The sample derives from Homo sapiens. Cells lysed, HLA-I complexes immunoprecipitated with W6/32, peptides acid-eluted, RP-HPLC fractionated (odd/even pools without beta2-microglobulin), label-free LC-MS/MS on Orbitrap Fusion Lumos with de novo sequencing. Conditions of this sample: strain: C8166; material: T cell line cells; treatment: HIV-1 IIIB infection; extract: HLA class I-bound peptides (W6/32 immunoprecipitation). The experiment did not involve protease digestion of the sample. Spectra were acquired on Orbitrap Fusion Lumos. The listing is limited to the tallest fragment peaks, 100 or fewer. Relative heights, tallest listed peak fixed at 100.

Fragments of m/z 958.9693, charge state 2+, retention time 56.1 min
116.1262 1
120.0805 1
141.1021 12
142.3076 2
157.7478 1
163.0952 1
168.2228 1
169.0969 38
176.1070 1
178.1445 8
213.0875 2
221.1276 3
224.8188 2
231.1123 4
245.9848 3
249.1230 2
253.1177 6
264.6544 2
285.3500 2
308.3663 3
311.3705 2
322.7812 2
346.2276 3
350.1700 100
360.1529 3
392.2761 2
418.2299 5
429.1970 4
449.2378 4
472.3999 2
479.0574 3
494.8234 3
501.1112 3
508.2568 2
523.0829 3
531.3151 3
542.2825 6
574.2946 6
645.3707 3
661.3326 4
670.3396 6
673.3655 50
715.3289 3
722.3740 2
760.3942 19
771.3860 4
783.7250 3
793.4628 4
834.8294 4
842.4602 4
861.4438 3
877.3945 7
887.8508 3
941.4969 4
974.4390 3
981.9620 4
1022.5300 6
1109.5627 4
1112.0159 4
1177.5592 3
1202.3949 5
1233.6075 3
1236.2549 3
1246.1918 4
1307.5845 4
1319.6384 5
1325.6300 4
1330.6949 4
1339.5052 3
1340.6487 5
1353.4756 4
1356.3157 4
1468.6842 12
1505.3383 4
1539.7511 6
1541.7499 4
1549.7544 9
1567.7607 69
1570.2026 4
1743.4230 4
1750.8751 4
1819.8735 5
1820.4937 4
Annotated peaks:
120.08	immonium F
141.10	int. PA-CO
169.10	int. PA
221.13	a2
231.11	b2-H2O
249.12	b2
253.12	y2
350.17	y3
360.15	b3-H2O
449.24	y4
574.29	b5-H2O
673.37	int. PKGYQV
877.39	b8-H2O
974.44	b9-H2O
1022.53	y9
1109.56	y10
1177.56	b11
1325.63	y12
1340.65	b12
1468.68	b13
1539.75	y14
1549.75	b14-H2O
1567.76	b14
Sequence: FTETLDTSPKGYQVPAY
Probability: 99%
Modified residues: none; Formula: C88H129N19O29; Monoisotopic mass: 1915.9204 Da; Share of listed intensity explained: 62%; Cleavages seen: 10 of 16; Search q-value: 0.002; Residues the ladder does not order: F1-T2, T4-L5, D6-T7, P9-G11, A16-Y17